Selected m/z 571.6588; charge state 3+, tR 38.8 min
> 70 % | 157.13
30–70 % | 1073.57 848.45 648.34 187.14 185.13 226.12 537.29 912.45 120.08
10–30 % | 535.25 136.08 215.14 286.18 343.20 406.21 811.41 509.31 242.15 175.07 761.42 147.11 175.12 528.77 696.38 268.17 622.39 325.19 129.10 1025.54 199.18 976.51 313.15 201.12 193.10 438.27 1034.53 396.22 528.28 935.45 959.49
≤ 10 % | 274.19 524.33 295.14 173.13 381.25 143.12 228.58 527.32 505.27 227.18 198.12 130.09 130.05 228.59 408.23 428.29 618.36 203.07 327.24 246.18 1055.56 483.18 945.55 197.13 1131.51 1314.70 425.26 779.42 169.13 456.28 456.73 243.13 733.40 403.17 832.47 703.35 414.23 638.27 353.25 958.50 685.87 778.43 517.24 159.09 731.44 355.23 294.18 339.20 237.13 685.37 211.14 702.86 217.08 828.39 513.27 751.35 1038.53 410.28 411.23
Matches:
#1 AITIAGIPQSIIEC(cam)VK: high, 98%
Molecular formula: C76H133N19O23S
Matched intensity: 65%
Taxon: Homo sapiens
Observed mass: 1711.955 Da
What each peak is:
  157.13 a2
  1073.57 y9
  848.45 y7
  648.34 y5
  187.14 internal IT-28
  185.13 b2
  226.12 internal PQ
  537.29 y9(2+)
  535.25 y4
  215.14 internal IT
  286.18 b3
  343.20 internal TIAG
  406.21 y3
  509.31 b6-18
  242.15 internal IAG
  761.42 y6
  147.11 y1
  528.77 y9-17(2+)
  268.17 b3-18
  622.39 b7-18
  129.10 y1-18
  199.18 internal II-28
  976.51 y8
  313.15 internal PQS
  201.12 internal SI
  396.22 internal GIPQ
  528.28 y9-18(2+)
  959.49 y8-17
  295.14 internal PQS-18
  173.13 internal SI-28
  381.25 b4-18
  527.32 b6
  227.18 internal II
  198.12 internal PQ-28
  130.09 y1-17
  246.18 y2
  1055.56 y9-18
  197.13 internal IT-18
  1314.70 y12
  243.13 internal IE
  403.17 internal IEC(cam)
  958.50 y8-18
  517.24 y4-18
  355.23 internal IAGI
  339.20 internal IPQ
  211.14 internal IP
Looks chimeric with: DSSQVHPLAVLLLTDGDVHIR/4 at m/z 572.06, with y1 175.12, b2 203.07, y3 425.26, y4 524.33, y6 696.38, y7 811.41, y8 912.45, y9 1025.54, b10 1034.53

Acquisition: The sample was obtained from Homo sapiens. The sample: material: stress granule immunoprecipitate; genotype: FUS P525L; treatment: anti-GFP pull-down (GFP-G3BP1); stress: sodium arsenite 0.5 mM. Peptides were produced with trypsin as the protease. Setup: Orbitrap Exploris 480, HCD.